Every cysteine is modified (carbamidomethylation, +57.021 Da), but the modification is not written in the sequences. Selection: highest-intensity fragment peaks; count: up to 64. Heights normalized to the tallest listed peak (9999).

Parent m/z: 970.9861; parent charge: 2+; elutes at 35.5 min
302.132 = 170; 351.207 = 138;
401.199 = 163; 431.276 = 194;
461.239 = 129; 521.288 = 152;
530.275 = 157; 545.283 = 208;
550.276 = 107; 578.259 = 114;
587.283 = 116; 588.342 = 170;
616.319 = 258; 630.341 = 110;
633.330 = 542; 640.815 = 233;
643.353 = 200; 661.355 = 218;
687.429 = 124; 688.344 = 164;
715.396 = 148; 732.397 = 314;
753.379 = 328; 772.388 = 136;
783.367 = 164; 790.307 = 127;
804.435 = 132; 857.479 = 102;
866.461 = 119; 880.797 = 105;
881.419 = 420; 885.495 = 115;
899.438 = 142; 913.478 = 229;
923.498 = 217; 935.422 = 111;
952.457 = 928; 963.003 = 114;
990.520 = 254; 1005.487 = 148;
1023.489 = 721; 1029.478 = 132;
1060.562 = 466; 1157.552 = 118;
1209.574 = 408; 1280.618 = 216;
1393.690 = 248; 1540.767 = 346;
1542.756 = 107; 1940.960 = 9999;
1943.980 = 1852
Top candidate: DVSVFLAWAAEPEHDVR, probability 0.99
PTMs: none | Monoisotopic mass: 1939.9428 Da | Error: +7.6 ppm | Measured neutral mass: 1939.958 Da
Ions assigned: 302.132 -> b(3) | 401.199 -> b(4) | 530.275 -> b(5)-18 | 578.259 -> internal PEHDV | 640.815 -> y(11)^2 | 643.353 -> b(6)-18 | 661.355 -> b(6) | 688.344 -> y(12)-18^2 | 732.397 -> b(7) | 881.419 -> y(7) | 913.478 -> y(16)^2 | 935.422 -> y(8)-17 | 952.457 -> y(8) | 1005.487 -> y(9)-18 | 1023.489 -> y(9) | 1060.562 -> b(10) | 1209.574 -> y(10) | 1280.618 -> y(11) | 1393.690 -> y(12) | 1540.767 -> y(13) | 1940.960 -> precursor

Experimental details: Sampled organism(s): Phytophthora nicotianae. The sample: material: zoospore flagella membrane fraction; time: zoospore stage; medium: V8 liquid medium, then 2% water agar for 7 days, zoospores released in water; extract: membrane-enriched (Mem-PER), SDS-PAGE gel band in-gel tryptic digest. Peptides were produced with trypsin as the protease. These spectra were measured on timsTOF Pro.